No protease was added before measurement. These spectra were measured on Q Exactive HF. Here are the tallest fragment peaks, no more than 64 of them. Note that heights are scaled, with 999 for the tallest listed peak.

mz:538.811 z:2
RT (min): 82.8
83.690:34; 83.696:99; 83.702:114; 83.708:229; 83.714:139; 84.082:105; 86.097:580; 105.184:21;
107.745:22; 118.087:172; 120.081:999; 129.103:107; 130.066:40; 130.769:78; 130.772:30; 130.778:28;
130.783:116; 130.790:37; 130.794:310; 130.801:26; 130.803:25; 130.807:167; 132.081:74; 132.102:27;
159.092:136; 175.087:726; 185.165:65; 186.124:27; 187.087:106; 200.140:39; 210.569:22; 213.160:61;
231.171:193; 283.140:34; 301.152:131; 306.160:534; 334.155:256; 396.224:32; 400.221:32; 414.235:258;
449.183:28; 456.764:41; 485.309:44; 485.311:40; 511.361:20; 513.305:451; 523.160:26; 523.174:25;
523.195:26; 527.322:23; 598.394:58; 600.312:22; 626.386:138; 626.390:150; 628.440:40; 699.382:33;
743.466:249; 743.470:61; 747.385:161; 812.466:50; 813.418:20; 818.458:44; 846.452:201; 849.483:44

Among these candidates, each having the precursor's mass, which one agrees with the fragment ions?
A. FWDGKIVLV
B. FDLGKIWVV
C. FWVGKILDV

A
Matched fragment ions of the b and y series: 8 for A, 1 for B and 3 for C.

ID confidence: very strong
Matched peaks: Imm-K-NH3 (84.082) | Imm-L/I (86.097) | y1 (118.087) | Imm-F (120.081) | Imm-W (159.092) | internal GK (186.124) | y2-H2O (213.160) | y2 (231.171) | internal DGK (301.152) | a2 (306.160) | b2 (334.155) | internal DGKI (414.235) | b3 (449.183) | y8-NH3 2+ (456.764) | y6 (628.440) | y7 (743.466) | b6 (747.385) | a7 (818.458) | b7 (846.452)